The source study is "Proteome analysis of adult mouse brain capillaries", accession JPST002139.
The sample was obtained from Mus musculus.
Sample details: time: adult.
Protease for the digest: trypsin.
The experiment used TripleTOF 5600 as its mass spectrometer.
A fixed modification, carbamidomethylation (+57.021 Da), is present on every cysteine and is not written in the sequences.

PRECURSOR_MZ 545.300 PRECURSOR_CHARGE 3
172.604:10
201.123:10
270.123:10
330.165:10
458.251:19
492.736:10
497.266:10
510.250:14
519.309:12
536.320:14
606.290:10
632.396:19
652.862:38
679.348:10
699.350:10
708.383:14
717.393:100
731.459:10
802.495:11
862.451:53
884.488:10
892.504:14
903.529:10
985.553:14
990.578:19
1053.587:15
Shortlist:
* SLESINSRLQLVM[+15.9949]K, 90%
PTMs: oxidation on M13 | Monoisotopic mass: 1632.8869 Da | Explained intensity: 42% | Protein match: Large ribosomal subunit protein eL30 (Rpl30, P62889) | Residues: 10-23 | Measured neutral mass: 1632.878 Da | Stretches of unproven order: S1-L2, S4-N6, R8-K14
Peak identities:
172.604:10 = ?
201.123:10 = b2
270.123:10 = ?
330.165:10 = b3
458.251:19 = ?
492.736:10 = ?
497.266:10 = ?
510.250:14 = ?
519.309:12 = ?
536.320:14 = ?
606.290:10 = ?
632.396:19 = ?
652.862:38 = y11++
679.348:10 = ?
699.350:10 = ?
708.383:14 = y12-H2O++
717.393:100 = y12++
731.459:10 = ?
802.495:11 = ?
862.451:53 = ?
884.488:10 = ?
892.504:14 = ?
903.529:10 = y7
985.553:14 = ?
990.578:19 = y8
1053.587:15 = ?